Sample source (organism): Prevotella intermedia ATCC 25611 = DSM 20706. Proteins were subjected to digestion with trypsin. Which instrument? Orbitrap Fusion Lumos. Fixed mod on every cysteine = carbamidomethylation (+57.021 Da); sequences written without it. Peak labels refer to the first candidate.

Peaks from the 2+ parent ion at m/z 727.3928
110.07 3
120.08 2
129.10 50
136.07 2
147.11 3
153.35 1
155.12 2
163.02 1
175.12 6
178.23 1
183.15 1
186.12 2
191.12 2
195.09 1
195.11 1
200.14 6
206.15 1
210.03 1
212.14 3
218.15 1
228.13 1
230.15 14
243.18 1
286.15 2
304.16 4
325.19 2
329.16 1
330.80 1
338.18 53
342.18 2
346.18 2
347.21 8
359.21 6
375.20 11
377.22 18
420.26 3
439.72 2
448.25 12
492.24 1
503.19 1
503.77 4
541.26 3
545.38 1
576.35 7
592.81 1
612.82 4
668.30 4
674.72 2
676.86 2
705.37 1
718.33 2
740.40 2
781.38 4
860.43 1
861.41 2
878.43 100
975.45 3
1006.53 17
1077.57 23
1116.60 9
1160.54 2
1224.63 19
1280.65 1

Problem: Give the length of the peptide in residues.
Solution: Its length is 12 residues.

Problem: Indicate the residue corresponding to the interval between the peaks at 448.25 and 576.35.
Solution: gap=128.10; residue=lysine (K); residue mass=128.09

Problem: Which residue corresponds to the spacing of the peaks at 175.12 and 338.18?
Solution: The separation is 163.06, consistent with tyrosine (Y) at residue mass 163.06.

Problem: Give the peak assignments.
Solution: y1 +R (175.12); y2 +Y (338.18); y5 +NTD (668.30); y6 +I (781.38); y7 +P (878.43); y7++ (439.72); y8 +K (1006.53); y8++ (503.77); y9 +A (1077.57); y10 +F (1224.63); y10++ (612.82); y11++ +K (676.86); b2 +TK (230.15); b3 +F (377.22); b4 +A (448.25); b5 +K (576.35); b10 (1116.60); y7-H2O (860.43); y7-NH3 (861.41); b2-H2O (212.14); b3-H2O (359.21); a4 (420.26); int AK (200.14); int IN (228.13); int PIN (325.19); int KFA (347.21); int PINTD (541.26); imm(F) (120.08); imm(Y) (136.07)

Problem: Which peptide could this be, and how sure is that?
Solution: TKFAKPINTDYR, near certain, 99%